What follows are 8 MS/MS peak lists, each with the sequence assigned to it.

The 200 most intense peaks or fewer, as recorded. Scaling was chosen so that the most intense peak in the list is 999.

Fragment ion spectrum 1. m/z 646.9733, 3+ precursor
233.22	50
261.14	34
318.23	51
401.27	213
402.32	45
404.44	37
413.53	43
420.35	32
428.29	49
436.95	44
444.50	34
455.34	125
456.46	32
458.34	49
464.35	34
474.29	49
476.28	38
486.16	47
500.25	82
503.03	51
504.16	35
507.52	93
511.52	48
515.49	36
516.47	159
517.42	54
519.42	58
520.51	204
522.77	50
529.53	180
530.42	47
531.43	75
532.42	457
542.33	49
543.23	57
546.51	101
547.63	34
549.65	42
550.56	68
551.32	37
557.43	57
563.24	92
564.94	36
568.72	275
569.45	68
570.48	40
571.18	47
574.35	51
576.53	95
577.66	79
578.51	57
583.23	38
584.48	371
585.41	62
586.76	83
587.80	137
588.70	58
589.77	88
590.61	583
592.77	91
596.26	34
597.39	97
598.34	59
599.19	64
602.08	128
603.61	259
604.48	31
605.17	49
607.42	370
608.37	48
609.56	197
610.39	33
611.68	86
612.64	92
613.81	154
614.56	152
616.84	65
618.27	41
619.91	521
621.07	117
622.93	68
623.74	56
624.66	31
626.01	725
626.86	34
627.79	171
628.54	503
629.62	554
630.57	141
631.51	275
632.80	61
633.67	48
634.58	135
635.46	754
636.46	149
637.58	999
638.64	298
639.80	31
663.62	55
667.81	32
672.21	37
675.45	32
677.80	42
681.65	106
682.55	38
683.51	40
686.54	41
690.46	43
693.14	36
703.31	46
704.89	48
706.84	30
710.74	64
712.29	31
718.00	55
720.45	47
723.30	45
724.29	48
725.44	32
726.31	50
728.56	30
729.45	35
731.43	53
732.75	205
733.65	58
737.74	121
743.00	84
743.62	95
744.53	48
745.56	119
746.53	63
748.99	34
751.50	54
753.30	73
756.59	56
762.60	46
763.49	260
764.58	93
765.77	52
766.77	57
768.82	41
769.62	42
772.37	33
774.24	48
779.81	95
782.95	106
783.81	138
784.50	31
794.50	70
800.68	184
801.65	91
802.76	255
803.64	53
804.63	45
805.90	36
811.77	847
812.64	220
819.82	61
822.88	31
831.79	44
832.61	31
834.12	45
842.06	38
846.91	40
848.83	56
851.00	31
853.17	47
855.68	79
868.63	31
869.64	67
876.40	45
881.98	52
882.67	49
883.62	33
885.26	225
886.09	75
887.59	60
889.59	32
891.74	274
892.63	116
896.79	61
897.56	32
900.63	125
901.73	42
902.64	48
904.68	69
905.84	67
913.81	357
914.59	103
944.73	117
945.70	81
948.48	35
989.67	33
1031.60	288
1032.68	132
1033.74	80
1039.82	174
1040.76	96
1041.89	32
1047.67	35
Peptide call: LGM[Oxidation]GTNM[Oxidation]YPSSSLLGNHK (almost certain)
Mods: oxidation on M3 and oxidation on M7 | Calculated mass: 1937.8975 Da | Bond coverage: 9 of 17 | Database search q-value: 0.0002
Peak identities: b3 at 318.23 | y4 at 455.34 | y4 isotope at 456.46 | b5 at 476.28 | y10++ at 520.51 | y16+++ at 590.61 | y11++ at 602.08 | b12++ at 629.62 | b14++ at 743.00 | y14++ at 782.95 | y15++ at 811.77 | y16++ at 885.26 | y17++ at 913.81

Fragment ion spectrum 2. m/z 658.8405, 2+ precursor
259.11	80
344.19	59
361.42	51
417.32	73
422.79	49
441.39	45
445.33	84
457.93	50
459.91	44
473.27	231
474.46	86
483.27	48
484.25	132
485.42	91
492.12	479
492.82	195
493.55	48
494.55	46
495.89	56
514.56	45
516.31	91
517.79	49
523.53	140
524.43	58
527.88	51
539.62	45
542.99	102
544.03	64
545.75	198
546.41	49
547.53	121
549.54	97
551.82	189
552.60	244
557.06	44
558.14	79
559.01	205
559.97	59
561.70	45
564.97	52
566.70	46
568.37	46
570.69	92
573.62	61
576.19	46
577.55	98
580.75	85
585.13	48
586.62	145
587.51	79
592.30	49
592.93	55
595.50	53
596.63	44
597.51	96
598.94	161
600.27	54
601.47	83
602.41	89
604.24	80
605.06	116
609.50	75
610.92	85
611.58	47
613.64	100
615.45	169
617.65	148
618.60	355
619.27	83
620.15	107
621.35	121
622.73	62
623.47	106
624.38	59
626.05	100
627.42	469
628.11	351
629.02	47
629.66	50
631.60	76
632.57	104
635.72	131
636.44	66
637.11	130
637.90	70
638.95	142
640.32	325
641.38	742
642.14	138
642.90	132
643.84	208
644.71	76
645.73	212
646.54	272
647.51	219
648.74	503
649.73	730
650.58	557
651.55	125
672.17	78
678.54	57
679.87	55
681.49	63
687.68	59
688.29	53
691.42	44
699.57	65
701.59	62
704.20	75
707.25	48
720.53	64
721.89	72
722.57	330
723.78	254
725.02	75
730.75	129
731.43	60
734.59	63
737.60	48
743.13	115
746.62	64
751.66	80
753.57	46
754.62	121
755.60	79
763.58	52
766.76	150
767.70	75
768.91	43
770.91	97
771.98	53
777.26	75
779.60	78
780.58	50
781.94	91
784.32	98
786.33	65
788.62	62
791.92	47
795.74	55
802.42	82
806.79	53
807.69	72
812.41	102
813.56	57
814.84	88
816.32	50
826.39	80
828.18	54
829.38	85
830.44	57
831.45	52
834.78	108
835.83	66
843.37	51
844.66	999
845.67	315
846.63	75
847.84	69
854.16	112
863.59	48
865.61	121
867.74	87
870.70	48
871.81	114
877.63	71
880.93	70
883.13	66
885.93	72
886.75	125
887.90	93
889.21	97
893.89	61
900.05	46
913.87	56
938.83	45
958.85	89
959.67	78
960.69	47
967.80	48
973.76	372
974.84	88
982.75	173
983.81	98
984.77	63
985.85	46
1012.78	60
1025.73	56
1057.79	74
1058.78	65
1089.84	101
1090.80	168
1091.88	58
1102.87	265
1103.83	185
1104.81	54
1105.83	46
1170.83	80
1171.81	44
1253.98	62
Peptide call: DVEEPVTTWIK (almost certain)
Mods: none | Calculated mass: 1315.6660 Da | Bond coverage: 7 of 10 | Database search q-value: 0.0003
Peak identities: a4 at 445.33 | b4 at 473.27 | b4 isotope at 474.46 | y4 at 547.53 | y5 at 648.74 | p-H2O++ at 649.73 | y7 at 844.66 | y7 isotope at 845.67 | y8 at 973.76 | y8 isotope at 974.84 | b9 at 1057.79 | y9 at 1102.87 | y9 isotope at 1103.83 | b10 at 1170.83 | b10 isotope at 1171.81

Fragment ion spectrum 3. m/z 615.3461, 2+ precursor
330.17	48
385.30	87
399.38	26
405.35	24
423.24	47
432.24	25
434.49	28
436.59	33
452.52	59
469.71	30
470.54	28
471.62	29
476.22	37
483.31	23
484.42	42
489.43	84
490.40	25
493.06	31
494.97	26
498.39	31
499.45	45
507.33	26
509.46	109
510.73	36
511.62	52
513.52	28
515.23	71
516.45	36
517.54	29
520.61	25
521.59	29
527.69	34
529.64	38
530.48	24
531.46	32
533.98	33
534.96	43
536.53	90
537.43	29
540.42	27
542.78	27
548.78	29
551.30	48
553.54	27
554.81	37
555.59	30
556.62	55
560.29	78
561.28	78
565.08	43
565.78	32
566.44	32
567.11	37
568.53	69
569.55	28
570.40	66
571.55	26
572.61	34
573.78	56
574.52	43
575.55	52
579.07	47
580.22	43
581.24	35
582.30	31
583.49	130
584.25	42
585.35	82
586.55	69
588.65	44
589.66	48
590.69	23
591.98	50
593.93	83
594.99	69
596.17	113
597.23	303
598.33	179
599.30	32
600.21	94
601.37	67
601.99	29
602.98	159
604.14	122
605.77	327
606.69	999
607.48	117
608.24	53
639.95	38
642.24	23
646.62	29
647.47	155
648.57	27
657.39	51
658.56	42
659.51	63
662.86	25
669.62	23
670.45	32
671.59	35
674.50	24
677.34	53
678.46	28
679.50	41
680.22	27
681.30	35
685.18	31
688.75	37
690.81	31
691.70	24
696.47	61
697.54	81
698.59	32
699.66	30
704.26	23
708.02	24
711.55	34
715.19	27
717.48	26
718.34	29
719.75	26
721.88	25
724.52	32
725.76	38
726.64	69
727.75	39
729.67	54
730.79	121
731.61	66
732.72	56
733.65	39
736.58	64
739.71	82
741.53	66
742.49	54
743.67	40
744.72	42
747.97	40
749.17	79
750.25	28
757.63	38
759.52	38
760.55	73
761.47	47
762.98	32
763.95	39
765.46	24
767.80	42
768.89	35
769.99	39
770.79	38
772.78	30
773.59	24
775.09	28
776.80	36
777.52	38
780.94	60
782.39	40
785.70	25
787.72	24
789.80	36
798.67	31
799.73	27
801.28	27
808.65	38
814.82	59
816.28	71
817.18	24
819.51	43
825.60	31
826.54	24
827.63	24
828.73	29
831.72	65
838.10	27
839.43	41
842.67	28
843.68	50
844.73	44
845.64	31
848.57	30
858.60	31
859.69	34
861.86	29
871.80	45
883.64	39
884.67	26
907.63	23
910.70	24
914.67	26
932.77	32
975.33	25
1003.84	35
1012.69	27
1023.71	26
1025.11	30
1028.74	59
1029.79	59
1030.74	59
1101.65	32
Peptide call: ILATALSAGQER (highly likely)
Mods: none | Calculated mass: 1228.6776 Da | Bond coverage: 4 of 11 | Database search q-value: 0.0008
Peak identities: b4 at 399.38 | y4 at 489.43 | y4 isotope at 490.40 | b6 at 583.49 | p-H2O++ at 606.69 | y6 at 647.47 | y6 isotope at 648.57 | b8 at 741.53 | y7 at 760.55

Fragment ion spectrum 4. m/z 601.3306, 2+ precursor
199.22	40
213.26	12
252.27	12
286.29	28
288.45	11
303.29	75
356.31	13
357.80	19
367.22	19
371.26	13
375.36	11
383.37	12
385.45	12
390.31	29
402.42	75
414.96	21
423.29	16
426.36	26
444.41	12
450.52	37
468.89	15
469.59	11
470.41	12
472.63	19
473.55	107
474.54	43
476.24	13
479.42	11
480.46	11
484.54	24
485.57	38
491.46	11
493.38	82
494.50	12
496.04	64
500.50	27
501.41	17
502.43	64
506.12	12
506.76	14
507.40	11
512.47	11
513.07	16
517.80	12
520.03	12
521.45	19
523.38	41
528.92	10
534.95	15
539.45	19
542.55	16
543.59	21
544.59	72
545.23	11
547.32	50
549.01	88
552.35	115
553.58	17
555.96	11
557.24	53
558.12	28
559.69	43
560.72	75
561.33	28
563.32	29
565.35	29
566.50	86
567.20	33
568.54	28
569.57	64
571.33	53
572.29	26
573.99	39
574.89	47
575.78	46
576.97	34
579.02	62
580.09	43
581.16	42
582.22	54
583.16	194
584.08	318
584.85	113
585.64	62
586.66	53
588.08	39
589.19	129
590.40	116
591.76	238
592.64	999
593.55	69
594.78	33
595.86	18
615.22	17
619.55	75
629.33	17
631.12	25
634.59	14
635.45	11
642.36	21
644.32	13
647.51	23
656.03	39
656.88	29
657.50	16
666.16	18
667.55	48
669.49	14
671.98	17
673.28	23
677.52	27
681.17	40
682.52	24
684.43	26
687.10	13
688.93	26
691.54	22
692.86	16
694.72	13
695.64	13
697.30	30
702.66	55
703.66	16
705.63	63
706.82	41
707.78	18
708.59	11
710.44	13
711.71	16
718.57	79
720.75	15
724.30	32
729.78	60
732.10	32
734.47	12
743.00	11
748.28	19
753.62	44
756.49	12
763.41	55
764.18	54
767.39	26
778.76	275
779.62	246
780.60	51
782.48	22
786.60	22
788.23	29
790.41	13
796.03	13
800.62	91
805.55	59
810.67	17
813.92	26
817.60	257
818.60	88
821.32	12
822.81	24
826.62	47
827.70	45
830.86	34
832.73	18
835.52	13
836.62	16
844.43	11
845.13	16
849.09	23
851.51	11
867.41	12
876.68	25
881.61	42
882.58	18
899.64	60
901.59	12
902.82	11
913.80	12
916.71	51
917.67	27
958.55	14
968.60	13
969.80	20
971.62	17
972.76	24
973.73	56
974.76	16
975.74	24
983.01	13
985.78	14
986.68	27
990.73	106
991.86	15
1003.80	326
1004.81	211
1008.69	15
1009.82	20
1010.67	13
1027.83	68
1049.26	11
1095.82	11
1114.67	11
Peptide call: VVSVDTQAVQR (almost certain)
Mods: none | Calculated mass: 1200.6463 Da | Bond coverage: 7 of 10 | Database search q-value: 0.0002
Peak identities: b2 at 199.22 | y2 at 303.29 | y3 at 402.42 | y4 at 473.55 | y4 isotope at 474.54 | y9-H2O++ at 493.38 | b5 at 500.50 | p-H2O++ at 592.64 | b8 at 800.62 | y7 at 817.60 | y7 isotope at 818.60 | b9-H2O at 881.61 | y8 at 916.71 | y8 isotope at 917.67 | y9-NH3 at 986.68 | y9 at 1003.80 | y9 isotope at 1004.81

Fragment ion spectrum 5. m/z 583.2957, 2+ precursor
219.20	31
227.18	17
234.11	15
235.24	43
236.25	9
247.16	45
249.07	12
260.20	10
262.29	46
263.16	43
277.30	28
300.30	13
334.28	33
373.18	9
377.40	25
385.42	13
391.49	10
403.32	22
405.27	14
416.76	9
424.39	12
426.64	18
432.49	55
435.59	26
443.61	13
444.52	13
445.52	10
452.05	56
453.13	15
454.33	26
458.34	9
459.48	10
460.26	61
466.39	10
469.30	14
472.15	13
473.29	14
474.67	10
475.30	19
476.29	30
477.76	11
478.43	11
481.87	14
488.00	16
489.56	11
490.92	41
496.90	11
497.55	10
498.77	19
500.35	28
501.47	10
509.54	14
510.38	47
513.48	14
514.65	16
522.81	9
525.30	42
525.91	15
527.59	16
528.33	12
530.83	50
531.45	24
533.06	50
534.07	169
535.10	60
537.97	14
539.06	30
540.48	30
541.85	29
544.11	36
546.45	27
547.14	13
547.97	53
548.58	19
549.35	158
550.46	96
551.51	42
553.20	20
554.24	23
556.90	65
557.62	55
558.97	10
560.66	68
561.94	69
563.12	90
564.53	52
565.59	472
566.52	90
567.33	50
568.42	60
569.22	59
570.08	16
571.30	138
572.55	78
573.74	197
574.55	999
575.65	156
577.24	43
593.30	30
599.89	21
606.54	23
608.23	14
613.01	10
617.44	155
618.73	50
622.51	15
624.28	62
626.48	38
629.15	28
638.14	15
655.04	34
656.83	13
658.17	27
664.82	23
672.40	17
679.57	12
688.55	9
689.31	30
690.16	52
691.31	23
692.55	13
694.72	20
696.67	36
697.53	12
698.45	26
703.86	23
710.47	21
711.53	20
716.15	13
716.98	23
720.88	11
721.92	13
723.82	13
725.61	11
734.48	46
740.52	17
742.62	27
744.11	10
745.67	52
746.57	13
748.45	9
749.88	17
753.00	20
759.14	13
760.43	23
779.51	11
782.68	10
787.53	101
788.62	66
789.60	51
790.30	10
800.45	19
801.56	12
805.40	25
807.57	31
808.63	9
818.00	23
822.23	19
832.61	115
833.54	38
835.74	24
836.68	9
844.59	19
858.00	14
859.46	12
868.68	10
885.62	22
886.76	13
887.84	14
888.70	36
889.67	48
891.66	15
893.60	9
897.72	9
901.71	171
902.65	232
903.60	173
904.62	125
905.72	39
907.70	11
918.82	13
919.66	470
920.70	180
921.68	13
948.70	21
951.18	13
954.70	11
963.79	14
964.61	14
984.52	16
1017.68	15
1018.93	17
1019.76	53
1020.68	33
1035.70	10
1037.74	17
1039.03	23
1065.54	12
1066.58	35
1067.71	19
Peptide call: VFSSQGQAVDK (almost certain)
Mods: none | Calculated mass: 1164.5775 Da | Bond coverage: 7 of 10 | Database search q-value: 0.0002
Peak identities: y2 at 262.29 | b3 at 334.28 | b4-H2O at 403.32 | y4 at 432.49 | b5-H2O at 531.45 | y10++ at 534.07 | b5 at 549.35 | p-H2O++ at 574.55 | b6 at 606.54 | y6 at 617.44 | b7 at 734.48 | b8-H2O at 787.53 | b8-H2O isotope at 788.62 | y8 at 832.61 | y8 isotope at 833.54 | y9-NH3 at 902.65 | y9-NH3 isotope at 903.60 | b9 at 904.62 | b9 isotope at 905.72 | y9 at 919.66 | y9 isotope at 920.70 | y10 at 1066.58 | y10 isotope at 1067.71

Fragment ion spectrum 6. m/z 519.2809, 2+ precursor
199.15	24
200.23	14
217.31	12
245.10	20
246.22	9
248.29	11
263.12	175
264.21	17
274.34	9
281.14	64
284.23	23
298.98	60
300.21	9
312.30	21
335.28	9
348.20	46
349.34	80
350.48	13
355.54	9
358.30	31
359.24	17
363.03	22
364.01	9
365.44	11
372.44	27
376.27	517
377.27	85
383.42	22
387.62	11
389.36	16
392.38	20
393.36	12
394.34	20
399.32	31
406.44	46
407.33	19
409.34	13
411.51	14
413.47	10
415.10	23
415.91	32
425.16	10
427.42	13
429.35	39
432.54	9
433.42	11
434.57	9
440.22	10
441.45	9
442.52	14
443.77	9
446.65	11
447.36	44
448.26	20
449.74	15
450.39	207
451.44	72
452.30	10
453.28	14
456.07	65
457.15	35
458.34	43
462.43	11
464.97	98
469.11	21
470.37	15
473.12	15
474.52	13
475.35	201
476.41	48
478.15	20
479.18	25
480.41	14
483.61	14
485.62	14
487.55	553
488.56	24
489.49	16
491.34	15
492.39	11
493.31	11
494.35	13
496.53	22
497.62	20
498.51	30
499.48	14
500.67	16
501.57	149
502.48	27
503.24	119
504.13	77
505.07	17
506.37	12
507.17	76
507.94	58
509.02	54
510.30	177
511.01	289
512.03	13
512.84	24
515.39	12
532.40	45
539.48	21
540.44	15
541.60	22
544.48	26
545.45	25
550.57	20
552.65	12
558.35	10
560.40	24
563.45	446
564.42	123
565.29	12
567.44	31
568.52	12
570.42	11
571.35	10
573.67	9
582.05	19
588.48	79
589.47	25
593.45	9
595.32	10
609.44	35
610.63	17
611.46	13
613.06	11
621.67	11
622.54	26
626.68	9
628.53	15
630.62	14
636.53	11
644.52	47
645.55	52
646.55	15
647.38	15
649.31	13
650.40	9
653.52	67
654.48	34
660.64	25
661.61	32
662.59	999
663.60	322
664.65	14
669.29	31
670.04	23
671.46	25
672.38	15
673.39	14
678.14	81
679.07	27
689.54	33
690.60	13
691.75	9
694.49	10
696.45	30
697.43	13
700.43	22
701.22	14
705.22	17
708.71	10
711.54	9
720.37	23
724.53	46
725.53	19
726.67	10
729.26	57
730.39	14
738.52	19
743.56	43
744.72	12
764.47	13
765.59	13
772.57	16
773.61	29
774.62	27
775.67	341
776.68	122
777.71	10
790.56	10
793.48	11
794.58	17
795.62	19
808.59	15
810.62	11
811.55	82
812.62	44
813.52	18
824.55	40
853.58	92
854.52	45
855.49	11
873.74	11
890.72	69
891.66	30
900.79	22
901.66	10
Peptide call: M[Oxidation]DIVLTTTK (almost certain)
Mods: oxidation on M1 | Calculated mass: 1036.5474 Da | Bond coverage: 6 of 8 | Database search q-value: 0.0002
Peak identities: b2 at 263.12 | y3 at 349.34 | y3 isotope at 350.48 | b3-H2O at 358.30 | b3 at 376.27 | b3 isotope at 377.27 | y4 at 450.39 | y4 isotope at 451.44 | b4 at 475.35 | b4 isotope at 476.41 | p-H2O++ at 510.30 | y5 at 563.45 | y5 isotope at 564.42 | b5 at 588.48 | b5 isotope at 589.47 | y6-H2O at 644.52 | y6-NH3 at 645.55 | y6-NH3 isotope at 646.55 | y6 at 662.59 | y6 isotope at 663.60 | b6-H2O at 671.46 | b6 at 689.54 | b6 isotope at 690.60 | y7 at 775.67 | y7 isotope at 776.68 | y8 at 890.72

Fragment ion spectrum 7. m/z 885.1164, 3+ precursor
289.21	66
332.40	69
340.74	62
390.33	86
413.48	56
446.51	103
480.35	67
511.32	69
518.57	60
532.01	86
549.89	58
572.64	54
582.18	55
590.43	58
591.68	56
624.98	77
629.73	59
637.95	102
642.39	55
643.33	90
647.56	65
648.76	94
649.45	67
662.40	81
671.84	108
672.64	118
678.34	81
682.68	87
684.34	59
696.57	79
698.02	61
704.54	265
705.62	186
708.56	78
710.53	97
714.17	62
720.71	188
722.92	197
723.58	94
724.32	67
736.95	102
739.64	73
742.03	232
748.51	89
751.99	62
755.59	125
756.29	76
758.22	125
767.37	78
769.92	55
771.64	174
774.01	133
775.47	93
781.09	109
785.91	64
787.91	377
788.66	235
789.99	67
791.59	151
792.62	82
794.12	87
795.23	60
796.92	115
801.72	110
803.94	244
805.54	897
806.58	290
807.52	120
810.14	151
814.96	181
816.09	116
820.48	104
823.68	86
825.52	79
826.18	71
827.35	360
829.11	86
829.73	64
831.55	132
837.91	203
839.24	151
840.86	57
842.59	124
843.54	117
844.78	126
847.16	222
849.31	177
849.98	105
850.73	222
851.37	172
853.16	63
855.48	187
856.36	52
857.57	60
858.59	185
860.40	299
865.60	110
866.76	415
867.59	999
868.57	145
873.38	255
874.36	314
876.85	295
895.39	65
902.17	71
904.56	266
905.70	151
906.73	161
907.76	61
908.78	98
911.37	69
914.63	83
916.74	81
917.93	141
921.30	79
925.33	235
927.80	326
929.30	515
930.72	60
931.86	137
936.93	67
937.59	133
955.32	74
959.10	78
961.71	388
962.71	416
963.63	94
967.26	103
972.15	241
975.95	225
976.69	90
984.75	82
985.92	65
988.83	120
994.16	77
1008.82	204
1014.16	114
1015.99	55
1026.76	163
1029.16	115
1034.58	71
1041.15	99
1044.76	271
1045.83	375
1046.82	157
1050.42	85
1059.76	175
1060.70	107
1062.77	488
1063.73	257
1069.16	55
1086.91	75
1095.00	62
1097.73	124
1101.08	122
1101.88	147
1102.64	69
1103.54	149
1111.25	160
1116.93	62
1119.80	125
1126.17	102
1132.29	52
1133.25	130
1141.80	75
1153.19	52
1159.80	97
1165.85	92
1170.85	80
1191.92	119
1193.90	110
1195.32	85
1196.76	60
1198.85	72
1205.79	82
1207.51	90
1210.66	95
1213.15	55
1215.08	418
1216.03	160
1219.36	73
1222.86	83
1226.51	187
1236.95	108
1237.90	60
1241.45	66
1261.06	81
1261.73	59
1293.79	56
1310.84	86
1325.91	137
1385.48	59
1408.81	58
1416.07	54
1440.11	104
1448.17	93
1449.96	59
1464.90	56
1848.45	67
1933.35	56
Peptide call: WAM[Oxidation]LATLGAIAVETFTGVTWQDAGK (highly likely)
Mods: oxidation on M3 | Calculated mass: 2652.3258 Da | Bond coverage: 10 of 24 | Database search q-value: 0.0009
Peak identities: y4 at 390.33 | b13++ or b6-H2O at 672.64 | y6 at 704.54 | y13++ at 720.71 | y7 at 805.54 | y7 isotope at 806.58 | b8-H2O at 842.59 | b16++ at 847.16 | b17-H2O++ at 866.76 | y8 at 904.56 | y8 isotope at 905.70 | b18++ at 925.33 | y9 at 961.71 | b19++ at 975.95 | b10-H2O at 1026.76 | b10 at 1044.76 | y10 at 1062.77 | y10 isotope at 1063.73 | b11-H2O at 1097.73 | y23++ at 1198.85 | b12 at 1215.08 | b12 isotope at 1216.03 | y12 at 1310.84

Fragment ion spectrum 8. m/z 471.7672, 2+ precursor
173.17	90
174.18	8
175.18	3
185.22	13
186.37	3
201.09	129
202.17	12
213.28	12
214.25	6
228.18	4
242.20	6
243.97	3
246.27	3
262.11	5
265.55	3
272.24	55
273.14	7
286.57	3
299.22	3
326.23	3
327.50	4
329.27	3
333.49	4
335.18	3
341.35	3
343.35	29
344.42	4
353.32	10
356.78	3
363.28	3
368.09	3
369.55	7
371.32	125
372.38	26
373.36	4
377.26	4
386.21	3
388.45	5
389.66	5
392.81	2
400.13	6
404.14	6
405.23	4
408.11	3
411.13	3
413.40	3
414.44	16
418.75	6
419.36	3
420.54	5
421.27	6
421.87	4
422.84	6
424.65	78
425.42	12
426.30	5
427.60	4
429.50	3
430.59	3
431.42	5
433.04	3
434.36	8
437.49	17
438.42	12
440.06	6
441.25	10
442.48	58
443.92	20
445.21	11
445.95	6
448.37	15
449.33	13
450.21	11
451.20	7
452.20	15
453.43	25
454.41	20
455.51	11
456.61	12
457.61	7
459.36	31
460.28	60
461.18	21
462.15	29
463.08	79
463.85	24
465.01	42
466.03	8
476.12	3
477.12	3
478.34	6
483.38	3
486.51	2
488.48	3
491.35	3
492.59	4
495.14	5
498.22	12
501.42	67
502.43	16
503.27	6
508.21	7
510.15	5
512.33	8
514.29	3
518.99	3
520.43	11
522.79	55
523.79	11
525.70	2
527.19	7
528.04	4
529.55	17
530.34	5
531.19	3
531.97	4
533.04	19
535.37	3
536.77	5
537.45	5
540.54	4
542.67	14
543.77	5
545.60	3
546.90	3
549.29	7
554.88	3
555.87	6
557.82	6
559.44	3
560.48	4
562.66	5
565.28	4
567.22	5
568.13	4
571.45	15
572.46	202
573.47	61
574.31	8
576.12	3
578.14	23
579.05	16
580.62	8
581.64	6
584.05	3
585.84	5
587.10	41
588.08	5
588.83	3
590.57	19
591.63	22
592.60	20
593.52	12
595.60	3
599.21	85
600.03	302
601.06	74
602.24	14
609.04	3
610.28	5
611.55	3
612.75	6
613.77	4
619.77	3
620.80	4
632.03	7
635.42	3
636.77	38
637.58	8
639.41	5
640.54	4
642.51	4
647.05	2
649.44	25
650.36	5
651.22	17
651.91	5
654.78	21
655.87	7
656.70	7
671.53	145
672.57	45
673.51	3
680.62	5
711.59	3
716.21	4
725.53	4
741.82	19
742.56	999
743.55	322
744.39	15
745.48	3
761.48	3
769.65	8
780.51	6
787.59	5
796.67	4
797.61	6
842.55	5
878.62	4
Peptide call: TVAVAPAGEK (highly likely)
Mods: none | Calculated mass: 941.5182 Da | Bond coverage: 4 of 9 | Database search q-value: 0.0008
Peak identities: a2 at 173.17 | b2 at 201.09 | b3 at 272.24 | a4 at 343.35 | b4 at 371.32 | b4 isotope at 372.38 | b5 at 442.48 | p-H2O++ at 463.08 | y5 at 501.42 | y5 isotope at 502.43 | y6 at 572.46 | y6 isotope at 573.47 | b8-H2O at 649.44 | b8-H2O isotope at 650.36 | y7 at 671.53 | y7 isotope at 672.57 | y8 at 742.56 | y8 isotope at 743.55

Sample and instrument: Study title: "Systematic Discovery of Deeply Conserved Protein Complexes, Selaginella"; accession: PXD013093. Sample: Selaginella moellendorffii. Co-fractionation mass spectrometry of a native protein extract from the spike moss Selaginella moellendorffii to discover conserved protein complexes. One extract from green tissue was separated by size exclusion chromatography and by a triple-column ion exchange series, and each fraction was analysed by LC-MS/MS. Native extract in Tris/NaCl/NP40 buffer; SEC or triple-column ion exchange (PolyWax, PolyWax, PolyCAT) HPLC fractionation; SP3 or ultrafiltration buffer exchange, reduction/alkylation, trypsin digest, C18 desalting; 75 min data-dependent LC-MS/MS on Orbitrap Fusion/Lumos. Cleavage enzyme: trypsin. The peptides were measured on Orbitrap Fusion Lumos. MS2 resolution: low (0.5 m/z tolerance).